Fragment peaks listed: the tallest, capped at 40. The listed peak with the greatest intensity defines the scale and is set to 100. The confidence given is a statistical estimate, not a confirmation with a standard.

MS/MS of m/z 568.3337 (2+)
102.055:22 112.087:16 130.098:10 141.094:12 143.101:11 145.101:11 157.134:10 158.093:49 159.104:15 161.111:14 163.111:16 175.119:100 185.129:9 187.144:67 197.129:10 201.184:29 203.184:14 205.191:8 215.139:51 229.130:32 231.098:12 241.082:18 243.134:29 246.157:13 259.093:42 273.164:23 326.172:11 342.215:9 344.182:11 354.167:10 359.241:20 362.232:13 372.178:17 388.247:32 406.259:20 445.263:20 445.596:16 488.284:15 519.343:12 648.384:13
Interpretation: (+304.21)-TIEELAR, probability 85% or (+304.21)-TLEEAIR, probability 15%
Modified residues: an iTRAQ 8-plex tag on the N-terminus | Molecular formula: C42[13C]7H86N13[15N]O16 | Calculated mass: 1134.6551 Da | Intensity explained: 40% | Bonds covered: 6 of 6
Identified fragments, assuming the first: [(102.055, "Imm-E"), (112.087, "Imm-R-NH3"), (158.093, "y1-NH3+"), (175.119, "y1+"), (229.130, "y2-NH3+"), (246.157, "y2+"), (342.215, "y3-NH3+"), (354.167, "int(IEE-H2O)"), (359.241, "y3+"), (372.178, "int(IEE)"), (406.259, "b1+"), (488.284, "y4+"), (519.343, "b2+"), (648.384, "b3+")]

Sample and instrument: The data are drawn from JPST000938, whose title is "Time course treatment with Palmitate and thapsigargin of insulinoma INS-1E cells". The sample was taken from Rattus rattus. Experimental condition: material: INS-1E insulinoma cells; strain: INS-1E. For digestion, trypsin was used. Acquisition: HCD on LTQ Orbitrap Velos.